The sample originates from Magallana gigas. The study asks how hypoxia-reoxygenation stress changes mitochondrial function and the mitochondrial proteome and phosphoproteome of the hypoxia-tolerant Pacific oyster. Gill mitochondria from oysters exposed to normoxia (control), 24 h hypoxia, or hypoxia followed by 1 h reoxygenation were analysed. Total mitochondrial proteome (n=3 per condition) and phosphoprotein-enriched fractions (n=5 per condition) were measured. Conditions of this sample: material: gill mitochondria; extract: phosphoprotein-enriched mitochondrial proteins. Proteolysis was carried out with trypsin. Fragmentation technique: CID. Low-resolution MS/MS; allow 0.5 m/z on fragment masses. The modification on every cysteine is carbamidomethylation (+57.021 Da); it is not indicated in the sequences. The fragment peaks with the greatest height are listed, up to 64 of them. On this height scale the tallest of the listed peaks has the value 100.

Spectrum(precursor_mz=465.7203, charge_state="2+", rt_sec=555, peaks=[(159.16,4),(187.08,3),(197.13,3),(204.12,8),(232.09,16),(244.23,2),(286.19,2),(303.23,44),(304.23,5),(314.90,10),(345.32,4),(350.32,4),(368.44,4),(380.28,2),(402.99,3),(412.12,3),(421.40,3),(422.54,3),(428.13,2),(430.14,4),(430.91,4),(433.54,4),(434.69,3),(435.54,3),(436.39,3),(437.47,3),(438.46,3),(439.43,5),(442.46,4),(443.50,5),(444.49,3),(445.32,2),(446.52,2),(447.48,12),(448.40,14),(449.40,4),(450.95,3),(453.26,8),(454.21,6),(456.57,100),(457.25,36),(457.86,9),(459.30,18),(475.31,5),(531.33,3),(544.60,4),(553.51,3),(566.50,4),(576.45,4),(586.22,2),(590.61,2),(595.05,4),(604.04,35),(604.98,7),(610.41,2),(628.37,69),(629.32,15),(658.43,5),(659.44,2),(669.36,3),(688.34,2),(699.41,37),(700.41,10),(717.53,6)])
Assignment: CAAPGETPK
Estimated confidence: almost certain, 99%
Molecular formula: C38H63N11O14S
Theoretical neutral mass: 929.4277 Da
Precursor mass error: -1.7 ppm
Intensity explained: 54%
Cleavages seen: 5 of 8
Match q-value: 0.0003
Neutral mass: 929.426 Da
Order not shown by the fragments: C1-A2, G5-E6, P8-K9
Marked peaks: [(204.12, "a2"), (232.09, "b2"), (244.23, "y2"), (303.23, "b3"), (314.90, "y6²⁺"), (345.32, "y3"), (456.57, "prec-H2O²⁺"), (531.33, "y5"), (586.22, "b6"), (610.41, "y6-H2O"), (628.37, "y6"), (629.32, "y6 13C"), (669.36, "b7-H2O"), (699.41, "y7"), (700.41, "y7 13C")]